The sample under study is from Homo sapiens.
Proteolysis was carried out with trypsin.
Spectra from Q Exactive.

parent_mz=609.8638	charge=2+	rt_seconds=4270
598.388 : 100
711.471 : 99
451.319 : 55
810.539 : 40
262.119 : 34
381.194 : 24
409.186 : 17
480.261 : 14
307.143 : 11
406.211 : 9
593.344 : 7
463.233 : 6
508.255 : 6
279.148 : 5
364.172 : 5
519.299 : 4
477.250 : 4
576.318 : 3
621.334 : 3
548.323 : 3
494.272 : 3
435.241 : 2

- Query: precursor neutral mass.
  1217.713 Da [(m/z − 1.00728) × 2].

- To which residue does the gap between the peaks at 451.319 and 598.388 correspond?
  A gap of 147.069 fits phenylalanine (F), residue mass 147.068.

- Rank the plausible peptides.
  GFGFVLFK(+304.21)
Confidence: very strong

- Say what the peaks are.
  y2 (598.388), y3 (711.471), y1 (451.319), y4 (810.539), b3 (262.119), a4 (381.194), b4 (409.186), a5 (480.261), a6 (593.344), b5 (508.255), b6 (621.334)